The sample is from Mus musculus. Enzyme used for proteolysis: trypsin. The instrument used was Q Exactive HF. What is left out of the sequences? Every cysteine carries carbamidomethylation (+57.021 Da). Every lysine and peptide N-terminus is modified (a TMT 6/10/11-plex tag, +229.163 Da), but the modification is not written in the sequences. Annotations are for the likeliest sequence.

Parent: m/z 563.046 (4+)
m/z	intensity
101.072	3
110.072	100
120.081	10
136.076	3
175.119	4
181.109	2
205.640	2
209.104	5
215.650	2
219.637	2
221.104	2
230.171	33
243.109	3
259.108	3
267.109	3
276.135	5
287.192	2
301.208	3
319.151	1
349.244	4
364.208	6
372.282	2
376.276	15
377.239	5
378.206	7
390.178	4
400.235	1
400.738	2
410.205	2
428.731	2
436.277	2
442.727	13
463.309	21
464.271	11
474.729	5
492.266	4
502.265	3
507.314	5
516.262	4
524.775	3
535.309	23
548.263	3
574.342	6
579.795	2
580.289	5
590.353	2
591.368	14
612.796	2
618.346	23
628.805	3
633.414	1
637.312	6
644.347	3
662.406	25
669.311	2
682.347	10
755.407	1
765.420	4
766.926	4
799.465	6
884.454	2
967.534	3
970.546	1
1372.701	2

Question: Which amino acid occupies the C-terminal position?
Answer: Lysine [K].

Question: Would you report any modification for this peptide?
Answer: Yes, it is modified: oxidation on M4.

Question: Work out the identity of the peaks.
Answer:
101.072,immonium Q
110.072,immonium H
120.081,immonium F
181.109,internal HA-CO
209.104,internal HA
230.171,whole tag
243.109,internal QN
267.109,internal HE
276.135,internal FQ
349.244,a1
376.276,y1
377.239,b1
390.178,internal FQN
400.235,y5++
410.205,b5++
436.277,a2
463.309,y2
464.271,b2
474.729,b6++
507.314,a3
535.309,b3
548.263,b7++
574.342,y3-NH3
591.368,y3
618.346,b4-CH4SO
662.406,y4
669.311,b9++
682.347,b4
755.407,b5-CH4SO
799.465,y5
884.454,b6-CH4SO

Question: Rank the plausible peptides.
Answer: FSAM(+15.99)HEFQNLHAQSK - 99%